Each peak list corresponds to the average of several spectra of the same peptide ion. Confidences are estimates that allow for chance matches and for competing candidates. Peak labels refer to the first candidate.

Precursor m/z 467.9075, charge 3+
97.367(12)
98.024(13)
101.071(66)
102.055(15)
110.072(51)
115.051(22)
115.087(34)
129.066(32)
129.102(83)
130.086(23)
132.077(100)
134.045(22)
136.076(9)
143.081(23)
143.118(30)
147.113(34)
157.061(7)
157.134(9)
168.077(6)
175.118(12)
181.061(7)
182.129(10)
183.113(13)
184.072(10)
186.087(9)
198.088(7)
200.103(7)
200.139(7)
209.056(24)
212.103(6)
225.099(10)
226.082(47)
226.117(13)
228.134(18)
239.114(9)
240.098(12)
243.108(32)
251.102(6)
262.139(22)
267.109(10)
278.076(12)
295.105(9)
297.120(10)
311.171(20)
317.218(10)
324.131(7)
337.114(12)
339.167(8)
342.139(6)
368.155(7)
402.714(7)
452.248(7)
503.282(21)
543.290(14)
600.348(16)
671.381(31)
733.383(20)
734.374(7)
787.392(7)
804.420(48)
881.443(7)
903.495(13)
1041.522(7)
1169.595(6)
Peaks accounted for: 134.045 y1 +D, 262.139 y2 +K, 733.383 y6, 804.420 y7 +A, 402.714 y7²⁺, 903.495 y8 +V, 452.248 y8²⁺, 243.108 b2 +NQ, 787.392 y7-NH3, 225.099 b2-H2O, 226.082 b2-NH3, 101.071 immonium Q, 734.374 y6 iso1
Candidate: NQQGAVASRIDKD
ID confidence: 99%
Modifications: none; Elemental formula: C56H96N20O22; Protein: dCTP deaminase (dcd, P28248); Location: 181-193; Species: Escherichia coli; Stretches of unproven order: N1-Q2, Q3-A5, S8-D11

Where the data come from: The sample comes from Escherichia coli. Fragmentation mode: HCD.